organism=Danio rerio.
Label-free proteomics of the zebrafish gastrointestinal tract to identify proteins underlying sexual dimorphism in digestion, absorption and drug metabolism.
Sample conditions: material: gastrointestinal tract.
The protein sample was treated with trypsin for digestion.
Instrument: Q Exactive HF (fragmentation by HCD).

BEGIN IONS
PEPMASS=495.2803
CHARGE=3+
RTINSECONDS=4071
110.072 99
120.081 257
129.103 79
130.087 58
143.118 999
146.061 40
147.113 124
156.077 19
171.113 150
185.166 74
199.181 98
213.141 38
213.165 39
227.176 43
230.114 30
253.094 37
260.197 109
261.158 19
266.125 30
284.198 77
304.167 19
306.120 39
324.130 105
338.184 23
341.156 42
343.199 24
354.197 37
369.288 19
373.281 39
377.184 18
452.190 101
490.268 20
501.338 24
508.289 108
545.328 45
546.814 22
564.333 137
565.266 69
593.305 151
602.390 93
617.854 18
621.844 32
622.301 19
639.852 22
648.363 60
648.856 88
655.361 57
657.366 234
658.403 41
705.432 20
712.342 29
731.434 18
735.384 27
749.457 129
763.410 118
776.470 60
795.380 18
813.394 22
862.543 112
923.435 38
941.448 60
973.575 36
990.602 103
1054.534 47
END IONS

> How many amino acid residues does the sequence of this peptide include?
Peptide length = 13 residues.

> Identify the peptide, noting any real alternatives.
GIADHQLFTQILK (near certain, 99%)

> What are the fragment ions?
110.072 (immonium H), 120.081 (immonium F), 129.103 (y1-H2O), 130.087 (y1-NH3), 143.118 (a2), 147.113 (y1), 171.113 (b2), 199.181 (int. IL-CO), 227.176 (int. IL), 230.114 (int. TQ), 253.094 (int. DH), 260.197 (y2), 261.158 (int. LF), 266.125 (int. HQ), 324.130 (int. ADH), 343.199 (int. TQI), 373.281 (y3), 377.184 (int. FTQ), 452.190 (int. ADHQ), 490.268 (int. QLFT), 501.338 (y4), 564.333 (y9++), 602.390 (y5), 621.844 (y10++), 622.301 (b6), 648.363 (y11-H2O++), 648.856 (y11-NH3++), 657.366 (y11++), 735.384 (b7), 749.457 (y6), 862.543 (y7), 973.575 (y8-NH3), 990.602 (y8)

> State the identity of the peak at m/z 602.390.
Assignment for m/z 602.390: y5, i.e. the last 5 residues (TQILK), charge 1+.

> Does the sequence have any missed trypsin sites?
Zero.

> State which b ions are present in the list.
b2, b6 and b7.